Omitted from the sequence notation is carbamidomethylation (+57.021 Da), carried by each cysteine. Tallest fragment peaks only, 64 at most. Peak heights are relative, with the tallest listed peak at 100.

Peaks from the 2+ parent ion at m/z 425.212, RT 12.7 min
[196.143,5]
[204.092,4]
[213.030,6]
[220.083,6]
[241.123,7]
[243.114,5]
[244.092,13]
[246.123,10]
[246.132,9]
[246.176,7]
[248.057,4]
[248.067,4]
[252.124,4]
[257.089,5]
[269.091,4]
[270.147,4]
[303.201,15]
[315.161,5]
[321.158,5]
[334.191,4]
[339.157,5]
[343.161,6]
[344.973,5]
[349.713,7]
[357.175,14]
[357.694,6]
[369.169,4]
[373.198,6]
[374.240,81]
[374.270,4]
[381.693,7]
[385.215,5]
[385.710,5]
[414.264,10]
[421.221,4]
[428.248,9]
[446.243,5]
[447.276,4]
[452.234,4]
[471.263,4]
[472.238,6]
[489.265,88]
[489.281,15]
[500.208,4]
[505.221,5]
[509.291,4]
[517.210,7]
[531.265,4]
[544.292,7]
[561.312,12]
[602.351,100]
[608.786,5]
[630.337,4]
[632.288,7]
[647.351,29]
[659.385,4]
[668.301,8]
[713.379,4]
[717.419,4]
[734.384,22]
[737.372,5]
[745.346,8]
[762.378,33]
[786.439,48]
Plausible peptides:
  SCIDAGVK [99%]
PTMs: only the fixed ones | Formula: C34H60N10O13S | Monoisotopic mass: 848.4062 Da | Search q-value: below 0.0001 | Protein match: Phosphate ABC transporter, phosphate-binding protein (BruAb1_2113, Q57AC5) | Residues: 96-103 | Organism: Brucella abortus | Order taken from the database: G6-K8
Marked peaks: [(602.351, "y6"), (489.265, "y5"), (374.240, "y4"), (762.378, "y7"), (303.201, "y3"), (357.175, "int(IDAG)"), (244.092, "int(DAG)"), (745.346, "y7-NH3"), (381.693, "y7++"), (343.161, "int(DAGV)"), (472.238, "y5-NH3"), (248.067, "b2"), (471.263, "y5-H2O")]

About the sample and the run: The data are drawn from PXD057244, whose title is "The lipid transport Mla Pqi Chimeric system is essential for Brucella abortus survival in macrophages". The material is from Brucella abortus. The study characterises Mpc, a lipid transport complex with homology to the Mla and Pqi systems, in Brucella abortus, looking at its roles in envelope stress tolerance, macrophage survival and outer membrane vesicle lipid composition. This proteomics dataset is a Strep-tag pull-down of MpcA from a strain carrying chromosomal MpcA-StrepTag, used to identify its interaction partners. Recorded for this sample: material: cell lysate; extract: Strep-tag affinity pull-down of MpcA (MagStrep XT beads). Cleaved with trypsin. These spectra were measured on timsTOF Pro.